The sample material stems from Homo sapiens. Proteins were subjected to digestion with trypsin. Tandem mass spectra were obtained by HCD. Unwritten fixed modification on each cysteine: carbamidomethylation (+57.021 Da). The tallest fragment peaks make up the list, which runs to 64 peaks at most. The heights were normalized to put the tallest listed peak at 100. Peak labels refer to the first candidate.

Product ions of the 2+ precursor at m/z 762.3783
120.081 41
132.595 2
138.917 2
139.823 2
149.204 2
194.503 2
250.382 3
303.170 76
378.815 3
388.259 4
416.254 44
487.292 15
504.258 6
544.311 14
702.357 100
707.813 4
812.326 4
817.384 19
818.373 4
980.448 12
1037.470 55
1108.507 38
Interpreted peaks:
504.26,y4
702.36,y6 +PT
817.38,y7 +D
980.45,y8 +Y
1037.47,y9 +G
1108.51,y10 +A
303.17,b2 +[Acetyl]-LF
416.25,b3 +L
487.29,b4 +A
544.31,b5 +G
388.26,a3
120.08,imm. F
What it could be:
- [Acetyl]-LFLAGYDPTPTMR (0.99)
Mods: acetylation on the N-terminus | Molecular formula: C70H106N16O20S | Cleavages seen: 7 of 12 | Protein match: Vacuolar protein sorting-associated protein 26A (VPS26A, O75436) | Organism: Homo sapiens